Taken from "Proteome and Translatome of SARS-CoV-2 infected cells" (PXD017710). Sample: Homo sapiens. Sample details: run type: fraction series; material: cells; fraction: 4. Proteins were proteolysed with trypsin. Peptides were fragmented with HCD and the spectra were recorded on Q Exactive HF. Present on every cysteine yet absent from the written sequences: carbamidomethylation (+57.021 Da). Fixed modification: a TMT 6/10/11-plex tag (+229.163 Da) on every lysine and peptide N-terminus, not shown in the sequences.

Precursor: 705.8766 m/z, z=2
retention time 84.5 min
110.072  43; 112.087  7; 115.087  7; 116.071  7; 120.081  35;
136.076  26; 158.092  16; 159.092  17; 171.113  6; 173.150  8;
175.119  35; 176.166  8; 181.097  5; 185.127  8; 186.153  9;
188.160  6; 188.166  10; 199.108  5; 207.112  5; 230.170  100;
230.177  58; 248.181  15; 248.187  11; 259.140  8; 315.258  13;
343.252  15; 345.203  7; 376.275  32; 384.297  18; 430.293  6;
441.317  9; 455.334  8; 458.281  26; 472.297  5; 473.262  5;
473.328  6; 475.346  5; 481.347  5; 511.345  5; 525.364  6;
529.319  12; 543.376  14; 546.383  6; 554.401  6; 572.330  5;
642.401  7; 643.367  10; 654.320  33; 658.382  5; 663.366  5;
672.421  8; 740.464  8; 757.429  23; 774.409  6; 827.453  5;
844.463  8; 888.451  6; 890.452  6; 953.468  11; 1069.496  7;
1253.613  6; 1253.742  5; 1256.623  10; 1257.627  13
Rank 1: LDALDSFGSTR
Posterior probability: 99%
PTMs: only the fixed ones
Chemical formula: C58[13C]4H100N15[15N]O21
Calculated mass: 1409.7353 Da
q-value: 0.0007
Protein: Zinc finger CCCH domain-containing protein 7B (ZC3H7B, Q9UGR2)
Protein positions: 359-369
Measured neutral mass: 1409.739 Da
Assigned peaks:
imm. R-NH3 112.09
imm. F 120.08
y1-NH3 158.09
y1 175.12
intact tag 230.17
y2-NH3 259.14
a1 315.26
b1 343.25
b2 458.28
b3 529.32
b4 642.40
y6 654.32
b5 757.43
b6 844.46
y9 953.47